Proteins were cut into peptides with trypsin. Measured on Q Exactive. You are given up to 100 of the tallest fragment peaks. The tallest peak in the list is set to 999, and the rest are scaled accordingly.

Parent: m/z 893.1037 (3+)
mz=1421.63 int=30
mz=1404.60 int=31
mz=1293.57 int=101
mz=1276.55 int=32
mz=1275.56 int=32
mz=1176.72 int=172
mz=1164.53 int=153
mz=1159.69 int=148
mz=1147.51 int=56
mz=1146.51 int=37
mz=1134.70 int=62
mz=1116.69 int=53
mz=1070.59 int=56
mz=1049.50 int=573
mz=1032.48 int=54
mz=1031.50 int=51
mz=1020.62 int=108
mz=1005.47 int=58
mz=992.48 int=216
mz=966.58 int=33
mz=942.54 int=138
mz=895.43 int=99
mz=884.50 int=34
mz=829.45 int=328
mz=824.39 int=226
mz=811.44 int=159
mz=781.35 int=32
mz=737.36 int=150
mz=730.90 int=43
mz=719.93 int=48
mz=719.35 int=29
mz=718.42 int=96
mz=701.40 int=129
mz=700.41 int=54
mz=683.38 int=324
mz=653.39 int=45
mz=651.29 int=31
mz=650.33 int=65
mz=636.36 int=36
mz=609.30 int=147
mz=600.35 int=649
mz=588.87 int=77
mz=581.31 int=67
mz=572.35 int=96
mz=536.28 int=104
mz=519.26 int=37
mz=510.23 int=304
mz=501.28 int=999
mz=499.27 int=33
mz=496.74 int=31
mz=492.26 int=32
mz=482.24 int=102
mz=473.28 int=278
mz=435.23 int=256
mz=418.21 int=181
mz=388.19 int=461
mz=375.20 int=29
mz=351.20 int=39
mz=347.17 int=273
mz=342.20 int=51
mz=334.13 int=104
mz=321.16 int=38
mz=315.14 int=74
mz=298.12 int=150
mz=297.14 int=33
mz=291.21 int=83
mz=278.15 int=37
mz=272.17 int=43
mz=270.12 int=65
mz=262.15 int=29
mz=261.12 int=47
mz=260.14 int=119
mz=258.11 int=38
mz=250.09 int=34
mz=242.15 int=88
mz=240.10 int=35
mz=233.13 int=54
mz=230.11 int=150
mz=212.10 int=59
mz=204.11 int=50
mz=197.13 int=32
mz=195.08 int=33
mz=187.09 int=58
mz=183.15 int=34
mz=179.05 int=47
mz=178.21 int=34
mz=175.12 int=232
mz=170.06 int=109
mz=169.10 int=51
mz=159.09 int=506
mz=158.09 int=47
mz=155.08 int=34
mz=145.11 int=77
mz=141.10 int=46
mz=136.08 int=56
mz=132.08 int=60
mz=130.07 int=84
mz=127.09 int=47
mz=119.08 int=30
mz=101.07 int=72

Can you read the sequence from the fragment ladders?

With m/z 893.1037 and charge 3+, the precursor has a neutral mass of 2676.289 Da.

y ions in order from the C-terminus, measured from water plus a proton (19.018):
y1 175.12: +156.10 = R
y3 435.23: +260.11 = a mass that would fit L/I + M(+15.99), or P + Y
y4 536.28: +101.05 = T
y5 650.33: +114.05 = N
y6 737.36: +87.03 = S
y7 824.39: +87.03 = S
y8 895.43: +71.04 = A
y9 992.48: +97.05 = P
y10 1049.50: +57.02 = G
y11 1164.53: +115.03 = a mass that would fit D
y12 1293.57: +129.04 = E
y13 1421.63: +128.06 = Q
Mass difference, last y ion to MH+: 1255.67 = an open gap

Series: b; read from: N-terminus; start: a proton (1.007):
b1 260.14: +259.13 = D with the terminal +144.10
b2 388.19: +128.05 = Q
b3 501.28: +113.09 = L/I
b4 600.35: +99.07 = V
b5 701.40: +101.05 = T
b6 829.45: +128.05 = Q
b7 942.54: +113.09 = L/I
b8 1070.59: +128.05 = Q

Joining the ladders at b 1070.59 and y 1421.63: 186.08 = W

From these steps alone: (itraq4)-DQLVTQLQWQE<115.03>GPASSNT<260.11>R. Each L may be isoleucine.

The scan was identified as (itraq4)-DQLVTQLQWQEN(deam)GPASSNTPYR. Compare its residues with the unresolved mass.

Gap 115.03 -> N(deam) (115.027)
Gap 260.11 -> PY (260.116)
Whole peptide: calculated 2676.290 Da, measured 2676.289.

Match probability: 0.99
Peak labels: 101.07 = Imm-Q, 127.09 = internal-GP-CO, 136.08 = Imm-Y, 141.10 = internal-PA-CO, 145.11 = tag ion, 155.08 = internal-GP, 158.09 = y1-NH3, 159.09 = Imm-W, 169.10 = internal-PA, 175.12 = y1, 212.10 = internal-TQ-H2O, 230.11 = internal-TQ, 233.13 = internal-PY-CO, 240.10 = internal-QE-H2O, 242.15 = internal-QL, 258.11 = internal-QE, 260.14 = b1, 261.12 = internal-PY, 315.14 = internal-QW, 321.16 = y2-NH3, 388.19 = b2, 418.21 = y3-NH3, 435.23 = y3, 473.28 = a3, 496.74 = y9++, 501.28 = b3, 519.26 = y4-NH3, 536.28 = y4, 572.35 = a4, 600.35 = b4, 650.33 = y5, 683.38 = b5-H2O, 701.40 = b5, 719.35 = y6-H2O, 737.36 = y6, 811.44 = b6-H2O, 824.39 = y7, 829.45 = b6, 895.43 = y8, 942.54 = b7, 992.48 = y9, 1031.50 = y10-H2O, 1049.50 = y10, 1070.59 = b8, 1146.51 = y11-H2O, 1147.51 = y11-NH3, 1164.53 = y11, 1275.56 = y12-H2O, 1276.55 = y12-NH3, 1293.57 = y12, 1404.60 = y13-NH3, 1421.63 = y13